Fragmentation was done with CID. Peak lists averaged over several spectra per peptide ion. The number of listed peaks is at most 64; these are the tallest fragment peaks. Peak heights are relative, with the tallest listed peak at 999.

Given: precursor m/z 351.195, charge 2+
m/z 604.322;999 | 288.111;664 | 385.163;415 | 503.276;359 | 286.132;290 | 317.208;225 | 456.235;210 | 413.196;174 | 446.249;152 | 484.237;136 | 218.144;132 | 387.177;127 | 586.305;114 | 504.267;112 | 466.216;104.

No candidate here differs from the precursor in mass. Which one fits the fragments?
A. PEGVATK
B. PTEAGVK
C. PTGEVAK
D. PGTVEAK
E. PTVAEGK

The answer is C, PTGEVAK. Match counts for b and y ions: 1 for A, 2 for B, 7 for C, 4 for D and 2 for E.

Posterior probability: 99%
Fragment ions: {"y2": 218.144, "internal GEV": 286.132, "internal TGE": 288.111, "y3": 317.208, "b4": 385.163, "internal TGEV": 387.177, "y4": 446.249, "a5": 456.235, "b5-H2O": 466.216, "b5": 484.237, "y5": 503.276, "y6-H2O": 586.305, "y6": 604.322}